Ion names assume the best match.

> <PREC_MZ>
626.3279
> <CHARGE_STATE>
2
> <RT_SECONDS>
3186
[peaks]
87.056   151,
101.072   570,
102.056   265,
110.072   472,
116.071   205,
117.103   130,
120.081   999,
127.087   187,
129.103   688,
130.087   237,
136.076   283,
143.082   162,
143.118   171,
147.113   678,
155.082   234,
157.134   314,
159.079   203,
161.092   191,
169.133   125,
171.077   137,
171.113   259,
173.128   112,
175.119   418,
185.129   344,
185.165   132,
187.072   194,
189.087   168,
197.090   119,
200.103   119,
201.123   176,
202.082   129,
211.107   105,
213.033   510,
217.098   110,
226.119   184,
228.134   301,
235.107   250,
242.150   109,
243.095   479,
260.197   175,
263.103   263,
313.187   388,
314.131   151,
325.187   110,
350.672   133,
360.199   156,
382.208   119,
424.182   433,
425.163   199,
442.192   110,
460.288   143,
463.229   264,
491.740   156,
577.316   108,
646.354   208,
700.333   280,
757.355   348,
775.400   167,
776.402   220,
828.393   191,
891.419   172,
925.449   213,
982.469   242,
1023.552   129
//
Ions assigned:
immonium Q	101.072
a2	143.118
b2	171.113
y1	175.119
y7(2+)	350.672
y3	360.199
y10(2+)	463.229
y11(2+)	491.740
y7	700.333
y8	757.355
y9	828.393
y10	925.449
y11	982.469
Potential peptides:
1. GLVGPAGPAGDQGR 99%
Mods: none
Monoisotopic mass: 1250.6367 Da
Error: +3.6 ppm
Intensity explained: 22%
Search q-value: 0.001
From protein: Cuticle collagen 8 (col-8, P18833)
Position in protein: 150-163
Organism: Caenorhabditis elegans
Observed mass: 1250.641 Da
Stretches of unproven order: G1-L2, P8-D11, Q12-G13

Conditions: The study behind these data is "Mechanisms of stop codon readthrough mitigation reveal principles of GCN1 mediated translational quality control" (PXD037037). The study's record names Caenorhabditis elegans and Homo sapiens. Digestion enzyme: trypsin. Instrument: Q Exactive HF, HCD.